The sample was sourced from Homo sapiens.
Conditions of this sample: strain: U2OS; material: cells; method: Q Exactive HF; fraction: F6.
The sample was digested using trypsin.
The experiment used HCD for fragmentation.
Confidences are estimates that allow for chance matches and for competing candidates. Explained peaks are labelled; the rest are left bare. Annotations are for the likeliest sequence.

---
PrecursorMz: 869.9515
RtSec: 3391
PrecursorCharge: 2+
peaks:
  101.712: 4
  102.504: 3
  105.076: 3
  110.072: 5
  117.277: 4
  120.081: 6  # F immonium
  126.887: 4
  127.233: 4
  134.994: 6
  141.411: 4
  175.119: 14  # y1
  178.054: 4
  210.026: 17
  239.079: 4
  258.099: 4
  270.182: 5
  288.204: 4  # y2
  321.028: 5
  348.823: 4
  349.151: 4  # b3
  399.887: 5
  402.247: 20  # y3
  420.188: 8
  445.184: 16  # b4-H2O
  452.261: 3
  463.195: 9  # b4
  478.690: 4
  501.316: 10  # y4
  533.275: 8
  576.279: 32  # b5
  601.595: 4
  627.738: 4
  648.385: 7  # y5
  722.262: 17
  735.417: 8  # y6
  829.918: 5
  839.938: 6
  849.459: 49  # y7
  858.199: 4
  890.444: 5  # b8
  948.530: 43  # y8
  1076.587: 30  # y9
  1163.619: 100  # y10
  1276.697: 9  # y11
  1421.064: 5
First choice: [Carbamyl]-FGTNISQVNSFVNLR
Chance of being right: 99%
Modified residues: carbamylation on the N-terminus
Formula: C76H119N23O24
Monoisotopic mass: 1737.8798 Da
Precursor error: +5.0 ppm
Backbone bonds with an ion: 12 of 14
Source protein: Zinc finger protein 202 (ZNF202, O95125)
Species: Homo sapiens
Observed mass: 1737.888 Da
Order not fixed by the main ion series: F1-T3